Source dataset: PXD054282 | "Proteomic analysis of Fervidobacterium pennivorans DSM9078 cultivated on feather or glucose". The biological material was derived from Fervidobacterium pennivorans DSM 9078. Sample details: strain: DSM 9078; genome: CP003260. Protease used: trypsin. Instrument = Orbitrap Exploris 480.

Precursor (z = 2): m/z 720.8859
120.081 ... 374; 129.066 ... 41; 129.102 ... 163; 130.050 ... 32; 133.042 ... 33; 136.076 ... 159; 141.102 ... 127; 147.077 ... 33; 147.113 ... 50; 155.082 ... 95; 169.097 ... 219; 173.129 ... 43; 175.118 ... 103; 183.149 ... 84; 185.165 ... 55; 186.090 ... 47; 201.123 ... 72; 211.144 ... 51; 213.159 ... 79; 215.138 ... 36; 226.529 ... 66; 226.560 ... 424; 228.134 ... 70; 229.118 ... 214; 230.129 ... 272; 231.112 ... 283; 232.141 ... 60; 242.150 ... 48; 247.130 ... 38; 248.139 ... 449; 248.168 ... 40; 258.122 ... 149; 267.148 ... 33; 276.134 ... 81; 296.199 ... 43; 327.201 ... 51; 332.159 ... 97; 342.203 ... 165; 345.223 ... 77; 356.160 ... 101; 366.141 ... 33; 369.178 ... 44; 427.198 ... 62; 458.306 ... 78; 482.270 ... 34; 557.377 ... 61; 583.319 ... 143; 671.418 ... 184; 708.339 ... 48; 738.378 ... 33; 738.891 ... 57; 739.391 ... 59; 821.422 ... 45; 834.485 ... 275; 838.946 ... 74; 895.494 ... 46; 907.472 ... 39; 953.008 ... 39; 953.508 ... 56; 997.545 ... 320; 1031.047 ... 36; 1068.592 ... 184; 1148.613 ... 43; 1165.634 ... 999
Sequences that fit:
- QFPAYYNVILGR, 99%
PTMs: none
Calculated mass: 1439.7561 Da
Precursor mass error: +0.8 ppm
Backbone bonds with an ion: 10 of 11
Protein match: ATPase component of uncharacterized ABC-type transporter (Ferpe_0005, H9U9H5)
Protein positions: 368-379
Taxon: Fervidobacterium pennivorans
Stretches of unproven order: Q1-F2
Marked peaks: imm F = 120.081 | imm Y = 136.076 | internal PA-CO = 141.102 | internal PA = 169.097 | y1 = 175.118 | internal VI-CO = 185.165 | internal VI = 213.159 | y2 = 232.141 | a2 = 248.139 | b2-H2O = 258.122 | b2 = 276.134 | internal NVI = 327.201 | internal PAY = 332.159 | y3 = 345.223 | b3-NH3 = 356.160 | b4-NH3 = 427.198 | y4 = 458.306 | y5 = 557.377 | y10++ = 583.319 | y6 = 671.418 | internal PAYYNV = 708.339 | y7 = 834.485 | y8 = 997.545 | y9 = 1068.592 | y10-NH3 = 1148.613 | y10 = 1165.634